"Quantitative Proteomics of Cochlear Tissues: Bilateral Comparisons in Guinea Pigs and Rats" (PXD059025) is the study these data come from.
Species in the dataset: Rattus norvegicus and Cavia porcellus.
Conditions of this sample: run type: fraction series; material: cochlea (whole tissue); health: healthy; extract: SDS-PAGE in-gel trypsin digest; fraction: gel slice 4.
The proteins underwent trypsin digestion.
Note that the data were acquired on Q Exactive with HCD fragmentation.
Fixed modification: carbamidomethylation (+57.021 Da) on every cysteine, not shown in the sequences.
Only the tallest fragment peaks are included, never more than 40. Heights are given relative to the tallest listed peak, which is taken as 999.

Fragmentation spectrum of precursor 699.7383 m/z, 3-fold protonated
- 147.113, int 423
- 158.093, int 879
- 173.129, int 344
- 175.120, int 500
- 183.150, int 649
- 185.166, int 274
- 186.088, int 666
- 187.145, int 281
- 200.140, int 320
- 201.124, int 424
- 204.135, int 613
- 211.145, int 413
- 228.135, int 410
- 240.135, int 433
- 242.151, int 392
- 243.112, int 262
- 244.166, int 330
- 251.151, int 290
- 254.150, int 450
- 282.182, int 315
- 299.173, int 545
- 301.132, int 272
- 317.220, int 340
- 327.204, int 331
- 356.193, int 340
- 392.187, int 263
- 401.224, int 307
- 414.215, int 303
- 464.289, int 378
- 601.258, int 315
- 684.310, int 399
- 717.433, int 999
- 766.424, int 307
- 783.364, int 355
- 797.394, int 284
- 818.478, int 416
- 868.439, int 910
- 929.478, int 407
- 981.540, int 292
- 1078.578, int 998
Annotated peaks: 147.113 y1 +K, 204.135 y2 +G, 317.220 y3 +I, 464.289 y4 +F, 282.182 y5(2+) +V, 717.433 y7 +PG, 818.478 y8 +T, 186.088 b2 +NA, 299.173 b3 +L, 158.093 a2, 254.150 internal PGV, 327.204 internal NIV, 356.193 internal LQN, 414.215 internal LYH
Candidate: NALQNIVLYHLTPGVFIGK [0.99]
Monoisotopic mass: 2096.1782 Da; Precursor error: +7.1 ppm; Share of listed intensity explained: 40%; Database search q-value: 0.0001; Precursor neutral mass: 2096.193 Da